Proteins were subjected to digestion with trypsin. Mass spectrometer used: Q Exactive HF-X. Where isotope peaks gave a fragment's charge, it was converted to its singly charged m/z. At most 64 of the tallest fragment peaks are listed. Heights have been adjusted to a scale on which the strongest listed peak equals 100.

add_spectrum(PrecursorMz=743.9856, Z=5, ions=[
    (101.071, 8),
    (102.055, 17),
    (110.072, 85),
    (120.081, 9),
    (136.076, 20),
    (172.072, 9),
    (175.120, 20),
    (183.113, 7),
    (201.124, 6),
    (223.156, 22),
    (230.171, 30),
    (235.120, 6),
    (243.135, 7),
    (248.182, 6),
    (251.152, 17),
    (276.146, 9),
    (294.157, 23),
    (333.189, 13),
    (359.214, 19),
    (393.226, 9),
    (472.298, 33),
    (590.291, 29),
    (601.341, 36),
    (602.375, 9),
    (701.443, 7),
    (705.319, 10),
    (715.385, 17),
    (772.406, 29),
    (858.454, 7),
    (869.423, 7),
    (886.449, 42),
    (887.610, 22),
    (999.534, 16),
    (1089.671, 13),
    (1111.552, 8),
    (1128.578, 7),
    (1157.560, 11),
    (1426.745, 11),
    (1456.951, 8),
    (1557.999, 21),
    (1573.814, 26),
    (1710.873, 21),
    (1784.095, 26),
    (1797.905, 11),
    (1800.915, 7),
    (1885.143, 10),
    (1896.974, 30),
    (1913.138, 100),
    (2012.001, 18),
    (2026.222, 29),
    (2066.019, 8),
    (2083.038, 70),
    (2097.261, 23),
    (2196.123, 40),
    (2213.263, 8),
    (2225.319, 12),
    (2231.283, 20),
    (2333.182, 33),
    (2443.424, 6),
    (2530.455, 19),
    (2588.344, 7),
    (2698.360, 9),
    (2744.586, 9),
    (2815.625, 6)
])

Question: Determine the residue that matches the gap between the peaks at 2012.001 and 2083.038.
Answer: The interval measures 71.037 and matches alanine (A), residue mass 71.037.

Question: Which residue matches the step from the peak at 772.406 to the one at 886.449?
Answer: gap=114.043; residue=asparagine (N); residue mass=114.043

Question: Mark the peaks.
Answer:
ion	m/z
imm H	110.072
y19	2083.038
b6	886.449
y20	2196.123
b3	601.341
b2	472.298
y21	2333.182
y17	1896.974
whole tag	230.171
y5	590.291
b5	772.406
y14	1573.814
internal GVH	294.157
internal HI-CO	223.156
y15	1710.873
y1	175.120
b1	359.214
y18	2012.001
internal HI	251.152
imm E	102.055
b4	715.385
b7	999.534
y3	333.189
y11	1157.560
y13	1426.745
y16	1797.905
y6	705.319
internal VGVH	393.226
imm F	120.081
internal NG	172.072
imm Q	101.071
y19-NH3	2066.019
b8-NH3	1111.552
b8	1128.578
internal LE	243.135
a6	858.454
y24	2588.344
b6-NH3	869.423

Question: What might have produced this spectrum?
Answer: (+229.16)-ELENGNLEVGVHIADVSHFIRPGNALDQESAR (99%)

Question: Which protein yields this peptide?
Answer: Exosome complex exonuclease RRP44 (DIS3, Q9Y2L1), residues 494 to 525.

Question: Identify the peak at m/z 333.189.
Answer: Ion: y3. m/z: 333.189. Corresponds to the last 3 residues (SAR), charge 1+.